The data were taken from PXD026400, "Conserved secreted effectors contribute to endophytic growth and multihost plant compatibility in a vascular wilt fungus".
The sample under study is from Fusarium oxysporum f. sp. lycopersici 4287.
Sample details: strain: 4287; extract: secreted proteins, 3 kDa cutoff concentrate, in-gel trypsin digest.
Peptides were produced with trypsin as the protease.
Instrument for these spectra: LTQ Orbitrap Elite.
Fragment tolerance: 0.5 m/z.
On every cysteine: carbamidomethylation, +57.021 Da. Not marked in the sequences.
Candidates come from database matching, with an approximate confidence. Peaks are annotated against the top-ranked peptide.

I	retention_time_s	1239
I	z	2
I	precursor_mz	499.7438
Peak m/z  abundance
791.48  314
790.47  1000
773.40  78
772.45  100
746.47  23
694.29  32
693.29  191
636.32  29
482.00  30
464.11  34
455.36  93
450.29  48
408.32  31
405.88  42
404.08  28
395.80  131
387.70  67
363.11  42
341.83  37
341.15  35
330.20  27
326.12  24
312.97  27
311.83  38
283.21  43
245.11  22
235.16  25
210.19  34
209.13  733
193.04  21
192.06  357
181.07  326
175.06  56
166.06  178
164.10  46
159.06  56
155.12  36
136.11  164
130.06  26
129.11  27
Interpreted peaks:
- 159.06: Imm-W
- 175.06: y1
- 181.07: a2
- 209.13: b2
- 245.11: y2-NH3
- 395.80: y7^2
- 450.29: y4
- 455.36: y8-H2O^2
- 693.29: y6
- 694.29: y6 isotope
- 772.45: y7-H2O
- 790.47: y7
- 791.48: y7 isotope
Plausible peptides:
1. AHPGWSTSR (99%)
Modified residues: none
Molecular formula: C43H63N15O13
Calculated monoisotopic mass: 997.4730 Da
Explained intensity: 67%
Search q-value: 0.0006
Protein match: Uncharacterized protein (FOXG_07675, A0A0J9V1F0)
Species: Fusarium oxysporum
Neutral mass: 997.473 Da
Order not fixed by the main ion series: A1-H2, G4-W5, S6-S8